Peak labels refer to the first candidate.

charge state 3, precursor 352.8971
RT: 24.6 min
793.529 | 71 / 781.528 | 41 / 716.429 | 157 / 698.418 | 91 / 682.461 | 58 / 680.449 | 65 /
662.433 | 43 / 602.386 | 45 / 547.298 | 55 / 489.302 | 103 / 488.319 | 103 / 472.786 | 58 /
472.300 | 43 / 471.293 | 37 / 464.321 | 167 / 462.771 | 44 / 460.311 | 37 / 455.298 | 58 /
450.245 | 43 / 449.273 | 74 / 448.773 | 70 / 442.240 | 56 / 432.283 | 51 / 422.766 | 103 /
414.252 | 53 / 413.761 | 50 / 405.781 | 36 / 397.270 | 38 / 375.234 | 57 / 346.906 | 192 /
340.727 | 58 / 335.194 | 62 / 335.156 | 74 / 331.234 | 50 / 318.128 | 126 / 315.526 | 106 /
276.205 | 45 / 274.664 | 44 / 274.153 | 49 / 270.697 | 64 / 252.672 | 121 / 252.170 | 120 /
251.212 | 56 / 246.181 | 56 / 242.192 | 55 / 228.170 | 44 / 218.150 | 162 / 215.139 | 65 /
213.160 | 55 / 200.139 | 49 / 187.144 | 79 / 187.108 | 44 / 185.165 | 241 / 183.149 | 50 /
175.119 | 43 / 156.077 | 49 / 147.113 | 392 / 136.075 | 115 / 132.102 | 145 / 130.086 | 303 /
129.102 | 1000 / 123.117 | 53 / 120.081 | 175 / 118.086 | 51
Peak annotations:
- y1, 147.113
- y2, 218.150
- y3, 331.234
- y4, 432.283
- y5, 489.302
- y6, 602.386
- y7, 716.429
- y8^2+, 422.766
- y9^2+, 472.300
- b2, 213.160
- b4, 455.298
- y1-H2O, 129.102
- y1-NH3, 130.086
- y2-H2O, 200.139
- y5-H2O, 471.293
- y7-H2O, 698.418
- y8-H2O^2+, 413.761
- y8-NH3^2+, 414.252
- a2, 185.165
Candidate: LVKNLGTIAK
ID confidence: 99%
Modified residues: none | Molecular formula: C48H89N13O13 | Backbone bonds with an ion: 9 of 9 | Organism: Homo sapiens | Precursor neutral mass: 1055.669 Da | Stretches of unproven order: none

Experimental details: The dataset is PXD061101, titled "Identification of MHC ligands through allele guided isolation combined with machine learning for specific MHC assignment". Organism: Homo sapiens. W6/32 immunoprecipitation of MHC class I from CHAPS lysates, TFA elution, split onto C18 Sep-Pak with 5/20/35/50% ACN or sequential elution, C18 desalting; nanoLC (EASY-nLC 1200, C18-AQ, 44 min) on Orbitrap Exploris 480 / Q Exactive, DDA. No enzymatic digestion preceded the measurement of these peptides. Fragmented by HCD.